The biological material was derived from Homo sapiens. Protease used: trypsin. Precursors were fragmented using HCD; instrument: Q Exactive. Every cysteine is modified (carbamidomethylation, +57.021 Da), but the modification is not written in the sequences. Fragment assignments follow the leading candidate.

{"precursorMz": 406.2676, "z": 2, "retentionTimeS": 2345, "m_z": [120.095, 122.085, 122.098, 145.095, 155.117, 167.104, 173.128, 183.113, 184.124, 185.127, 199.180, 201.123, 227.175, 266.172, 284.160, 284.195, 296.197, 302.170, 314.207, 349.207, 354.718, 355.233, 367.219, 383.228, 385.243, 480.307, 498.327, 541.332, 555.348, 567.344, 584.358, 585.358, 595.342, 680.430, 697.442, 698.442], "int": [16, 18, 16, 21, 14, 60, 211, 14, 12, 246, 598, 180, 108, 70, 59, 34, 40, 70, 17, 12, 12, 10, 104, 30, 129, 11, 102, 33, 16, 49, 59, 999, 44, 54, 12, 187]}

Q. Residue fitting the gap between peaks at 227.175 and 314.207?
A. It works out to 87.032, which fits serine (S) (residue mass 87.032).

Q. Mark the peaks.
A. 185.127 = y1 +R(+10) | 284.195 = y2 +V | 385.243 = y3 +T | 498.327 = y4 +I | 585.358 = y5 +S | 698.442 = y6 +L | 227.175 = b2 +LL | 314.207 = b3 +S | 567.344 = y5-H2O | 680.430 = y6-H2O | 296.197 = b3-H2O | 199.180 = a2 | 173.128 = internal LS-CO | 183.113 = internal LS-H2O | 201.123 = internal LS | 284.160 = internal SIT-H2O | 302.170 = internal SIT

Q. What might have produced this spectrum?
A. LLSITVR(+10), secure

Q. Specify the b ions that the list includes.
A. b2 and b3.

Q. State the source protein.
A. DNA-dependent protein kinase catalytic subunit (PRKDC, P78527), residues 669 to 675.